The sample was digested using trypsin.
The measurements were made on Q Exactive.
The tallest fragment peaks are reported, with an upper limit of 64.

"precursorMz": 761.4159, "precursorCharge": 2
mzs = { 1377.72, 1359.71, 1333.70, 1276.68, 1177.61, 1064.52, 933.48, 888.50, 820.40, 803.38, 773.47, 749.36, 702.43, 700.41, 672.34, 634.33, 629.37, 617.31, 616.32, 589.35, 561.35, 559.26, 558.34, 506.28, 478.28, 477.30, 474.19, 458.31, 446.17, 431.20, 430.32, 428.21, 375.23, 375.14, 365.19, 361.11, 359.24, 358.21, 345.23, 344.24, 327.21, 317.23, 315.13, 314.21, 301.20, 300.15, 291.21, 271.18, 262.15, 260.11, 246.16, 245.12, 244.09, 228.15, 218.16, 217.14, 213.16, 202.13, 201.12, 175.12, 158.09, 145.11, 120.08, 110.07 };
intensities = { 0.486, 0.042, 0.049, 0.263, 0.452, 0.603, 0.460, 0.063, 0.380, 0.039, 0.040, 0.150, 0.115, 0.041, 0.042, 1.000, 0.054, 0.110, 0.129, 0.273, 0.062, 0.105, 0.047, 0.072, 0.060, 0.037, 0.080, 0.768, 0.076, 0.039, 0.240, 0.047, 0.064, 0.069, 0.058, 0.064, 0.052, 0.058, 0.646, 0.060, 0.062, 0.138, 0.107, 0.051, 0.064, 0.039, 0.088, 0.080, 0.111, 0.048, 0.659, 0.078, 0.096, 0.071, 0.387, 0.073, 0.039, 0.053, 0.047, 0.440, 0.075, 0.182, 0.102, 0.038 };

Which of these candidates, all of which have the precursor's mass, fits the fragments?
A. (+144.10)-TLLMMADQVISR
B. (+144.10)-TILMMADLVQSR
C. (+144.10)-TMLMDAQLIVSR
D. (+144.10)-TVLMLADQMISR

D, which is (+144.10)-TVLMLADQMISR. Per candidate, the matched b and y ions number 6 for A, 5 for B, 4 for C and 18 for D.

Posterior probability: 99%
Identified fragments: 634.33 y5 | 458.31 b3 | 246.16 b1 | 345.23 b2 | 1064.52 y9 | 933.48 y8 | 1177.61 y10 | 175.12 y1 | 218.16 a1 | 820.40 y7 | 589.35 b4 | 1276.68 y11 | 430.32 a3 | 145.11 tag ion | 749.36 y6 | 317.23 a2 | 616.32 y5-H2O | 702.43 b5 | 262.15 y2 | 617.31 y5-NH3 | 315.13 int(ADQ) | 244.09 int(DQ) | 245.12 y2-NH3 | 446.17 int(ADQM) | 158.09 y1-NH3 | 506.28 y4 | 375.14 int(DQM) | 375.23 y3 | 888.50 b7 | 327.21 b2-H2O | 561.35 a4 | 358.21 y3-NH3 | 260.11 int(QM) | 428.21 int(LADQ) | 201.12 int(IS) | 773.47 b6 | 803.38 y7-NH3 | 213.16 int(VL) | 300.15 int(LAD) | 431.20 int(MLAD)